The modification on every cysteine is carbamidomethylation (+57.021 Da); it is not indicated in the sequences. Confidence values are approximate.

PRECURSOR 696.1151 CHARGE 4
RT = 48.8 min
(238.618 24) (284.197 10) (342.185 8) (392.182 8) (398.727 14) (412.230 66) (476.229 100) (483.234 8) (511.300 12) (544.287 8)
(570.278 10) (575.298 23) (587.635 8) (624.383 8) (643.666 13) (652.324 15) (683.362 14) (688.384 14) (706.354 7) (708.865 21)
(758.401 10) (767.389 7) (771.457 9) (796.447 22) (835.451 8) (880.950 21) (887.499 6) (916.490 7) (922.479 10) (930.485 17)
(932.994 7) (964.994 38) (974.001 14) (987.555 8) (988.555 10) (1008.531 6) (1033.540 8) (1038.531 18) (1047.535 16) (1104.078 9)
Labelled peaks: 476.229 [y4], 238.618 [y4 2+], 575.298 [y5 +V], 688.384 [y6 +L], 835.451 [y7 +F], 922.479 [y8 +S], 570.278 [b4], 683.362 [b5 +I], 342.185 [b5 2+], 796.447 [b6 +L], 398.727 [b6 2+], 1008.531 [b8 +PD], 767.389 [b12 2+], 880.950 [b14 2+ +LN], 587.635 [b14 3+], 930.485 [b15 2+ +V], 974.001 [b16 2+ +S], 1047.535 [b17 2+ +F], 1104.078 [b18 2+ +L], 412.230 [y4-CH4SO], 511.300 [y5-CH4SO], 624.383 [y6-CH4SO], 771.457 [y7-CH4SO], 964.994 [b16-H2O 2+], 1038.531 [b17-H2O 2+]
Proposed sequence: FREHILPDQIHM(ox)LNVSFLVPGM(ox)R - near certain, 99%
Molecular formula: C125H197N35O33S2
Theoretical neutral mass: 2780.4254 Da
Precursor error: +2.1 ppm
Bonds covered: 11 of 22
Protein: Carbohydrate kinase family protein (H16_A3176, Q0K6X0)
Protein positions: 21-43
Organism: Cupriavidus necator
Residues the ladder does not order: F1-H4, P7-D8, Q9-M12, L13-N14, P20-R23

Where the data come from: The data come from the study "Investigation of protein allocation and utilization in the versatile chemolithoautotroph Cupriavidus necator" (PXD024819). Material from Cupriavidus necator H16 was analysed. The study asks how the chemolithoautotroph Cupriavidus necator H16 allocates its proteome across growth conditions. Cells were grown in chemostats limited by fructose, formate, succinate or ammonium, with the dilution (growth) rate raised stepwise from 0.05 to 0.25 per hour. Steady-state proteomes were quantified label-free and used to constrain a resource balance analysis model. The protease here was trypsin. The instrument was Q Exactive HF, and the fragmentation method was HCD.